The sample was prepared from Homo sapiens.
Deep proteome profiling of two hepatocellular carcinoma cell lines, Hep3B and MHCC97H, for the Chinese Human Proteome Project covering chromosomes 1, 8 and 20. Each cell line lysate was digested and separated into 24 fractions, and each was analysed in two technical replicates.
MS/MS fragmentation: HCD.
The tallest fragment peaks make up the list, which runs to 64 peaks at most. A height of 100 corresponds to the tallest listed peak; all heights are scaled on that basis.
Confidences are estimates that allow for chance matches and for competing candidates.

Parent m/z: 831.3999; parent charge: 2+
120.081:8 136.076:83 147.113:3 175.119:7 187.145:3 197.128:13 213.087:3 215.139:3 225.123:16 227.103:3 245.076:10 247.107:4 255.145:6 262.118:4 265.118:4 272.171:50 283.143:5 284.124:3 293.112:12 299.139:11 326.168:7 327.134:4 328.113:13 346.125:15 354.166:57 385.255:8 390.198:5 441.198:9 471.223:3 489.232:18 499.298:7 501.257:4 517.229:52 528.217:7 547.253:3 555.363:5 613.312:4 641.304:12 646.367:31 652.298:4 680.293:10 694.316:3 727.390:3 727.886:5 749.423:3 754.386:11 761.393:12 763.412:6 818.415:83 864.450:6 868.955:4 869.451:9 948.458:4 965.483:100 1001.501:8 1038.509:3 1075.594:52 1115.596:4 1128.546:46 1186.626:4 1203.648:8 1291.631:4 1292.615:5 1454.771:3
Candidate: QIEYYFGDFNLPR (99%)
Chemical formula: C79H108N18O22; Error: -2.0 ppm; Bonds covered: 9 of 12; Protein: Lupus La protein (SSB, P05455); Order not fixed by the main ion series: Q1-Y4
Annotated peaks:
mz,ion
965.48,y8
136.08,Imm-Y
818.42,y7
354.17,b3-NH3
517.23,b4-NH3
272.17,y2
1128.55,y9
646.37,y5
225.12,b2-NH3
761.39,y6
293.11,int EY
299.14,int YY-CO
680.29,b5-NH3
385.26,y3
120.08,Imm-F
499.30,y4
175.12,y1
255.15,y2-NH3
327.13,int YY
262.12,int FN
948.46,y8-NH3
265.12,int EY-CO